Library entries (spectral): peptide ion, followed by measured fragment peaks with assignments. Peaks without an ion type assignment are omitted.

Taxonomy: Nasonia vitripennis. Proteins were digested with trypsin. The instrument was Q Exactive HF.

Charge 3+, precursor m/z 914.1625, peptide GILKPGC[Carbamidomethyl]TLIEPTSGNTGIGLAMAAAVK
242.186 201 internal LK
313.187 155 internal AAAV
317.219 121 y3
388.256 126 y4
590.334 165 y6
642.329 217 internal PGC[Carbamidomethyl]TLI
661.371 274 y7
774.454 148 y8
779.916 324 y17^2+
780.418 342 y17^2+ iso1
827.447 236 b8
831.475 999 y9
940.528 380 b9
1053.607 366 b10
1102.634 229 y12
1182.656 832 b11
1273.698 253 y14
1360.721 171 y15
1541.816 125 y17-NH3
1558.828 444 y17
Estimated probability: 0.99